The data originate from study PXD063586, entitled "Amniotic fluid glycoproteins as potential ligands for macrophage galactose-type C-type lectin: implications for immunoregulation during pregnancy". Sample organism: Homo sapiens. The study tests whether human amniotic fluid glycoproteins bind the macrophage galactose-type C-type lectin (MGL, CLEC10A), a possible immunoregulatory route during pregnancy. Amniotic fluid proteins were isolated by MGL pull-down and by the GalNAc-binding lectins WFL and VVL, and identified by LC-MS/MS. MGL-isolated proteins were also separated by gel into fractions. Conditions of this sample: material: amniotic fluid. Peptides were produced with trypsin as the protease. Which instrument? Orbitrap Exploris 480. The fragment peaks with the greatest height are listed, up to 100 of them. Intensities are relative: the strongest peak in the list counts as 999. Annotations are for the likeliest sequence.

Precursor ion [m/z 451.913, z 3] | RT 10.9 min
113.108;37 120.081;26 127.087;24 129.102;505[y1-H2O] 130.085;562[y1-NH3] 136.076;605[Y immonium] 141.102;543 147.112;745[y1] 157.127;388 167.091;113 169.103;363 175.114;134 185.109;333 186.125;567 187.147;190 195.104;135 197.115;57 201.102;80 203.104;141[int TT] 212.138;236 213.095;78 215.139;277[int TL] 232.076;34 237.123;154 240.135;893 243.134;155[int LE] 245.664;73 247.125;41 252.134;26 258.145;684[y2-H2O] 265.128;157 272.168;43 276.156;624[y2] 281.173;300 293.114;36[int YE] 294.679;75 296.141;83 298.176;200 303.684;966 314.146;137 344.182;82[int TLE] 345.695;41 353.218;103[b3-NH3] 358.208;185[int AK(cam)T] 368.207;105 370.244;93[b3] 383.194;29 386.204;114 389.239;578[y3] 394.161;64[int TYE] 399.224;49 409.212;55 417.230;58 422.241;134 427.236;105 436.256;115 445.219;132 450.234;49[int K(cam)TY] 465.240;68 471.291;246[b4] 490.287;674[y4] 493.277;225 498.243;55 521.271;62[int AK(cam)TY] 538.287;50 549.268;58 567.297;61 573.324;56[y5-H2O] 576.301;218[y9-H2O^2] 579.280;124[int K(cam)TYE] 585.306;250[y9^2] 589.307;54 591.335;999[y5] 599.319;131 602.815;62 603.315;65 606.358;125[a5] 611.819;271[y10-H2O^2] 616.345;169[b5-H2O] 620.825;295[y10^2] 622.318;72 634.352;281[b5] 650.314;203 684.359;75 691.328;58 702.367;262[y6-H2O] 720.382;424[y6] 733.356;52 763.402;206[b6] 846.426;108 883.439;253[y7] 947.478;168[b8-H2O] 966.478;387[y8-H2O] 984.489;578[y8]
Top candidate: LAK(cam)TYETTLEK [fairly confident, 90%]
Modified residues: carbamidomethylation on K3
Chemical formula: C60H100N14O21
Calculated mass: 1352.7187 Da
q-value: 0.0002
Protein: Albumin (ALB, P02768)
Location: 373-383
Organism: Homo sapiens